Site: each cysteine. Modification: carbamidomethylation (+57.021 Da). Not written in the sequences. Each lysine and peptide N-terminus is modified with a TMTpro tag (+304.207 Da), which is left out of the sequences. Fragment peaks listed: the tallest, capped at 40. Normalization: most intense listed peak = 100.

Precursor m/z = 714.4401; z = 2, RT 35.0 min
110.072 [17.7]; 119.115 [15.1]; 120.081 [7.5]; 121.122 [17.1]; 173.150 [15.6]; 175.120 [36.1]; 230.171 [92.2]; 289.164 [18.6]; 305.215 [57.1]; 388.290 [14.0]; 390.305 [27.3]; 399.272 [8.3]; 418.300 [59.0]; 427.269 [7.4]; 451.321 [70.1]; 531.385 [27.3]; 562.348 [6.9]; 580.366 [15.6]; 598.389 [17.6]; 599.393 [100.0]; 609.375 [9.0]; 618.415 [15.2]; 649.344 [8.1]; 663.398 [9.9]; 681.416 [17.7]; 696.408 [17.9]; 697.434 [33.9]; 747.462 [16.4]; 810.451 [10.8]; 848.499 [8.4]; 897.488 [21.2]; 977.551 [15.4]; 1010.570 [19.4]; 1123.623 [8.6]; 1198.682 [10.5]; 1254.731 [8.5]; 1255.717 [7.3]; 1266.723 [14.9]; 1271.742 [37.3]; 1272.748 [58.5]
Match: LLSETEK
Confidence: 0.99
Mods: only the fixed ones
Error: +9.0 ppm
Bond coverage: 6 of 6
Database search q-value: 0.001
Observed mass: 1426.866 Da
Annotation: cleaved tag (305.215), a1 (390.305), b1 (418.300), y1 (451.321), b2 (531.385), y2-H2O (562.348), y2 (580.366), b3 (618.415), y3-H2O (663.398), y3 (681.416), b4 (747.462), y4 (810.451), b5 (848.499), y5 (897.488), b6 (977.551), y6 (1010.570)

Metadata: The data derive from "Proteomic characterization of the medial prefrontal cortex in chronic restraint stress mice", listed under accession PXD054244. Taxonomy: Mus musculus. Conditions of this sample: material: medial prefrontal cortex. The digest was prepared with trypsin. Data acquired on Orbitrap Fusion Lumos.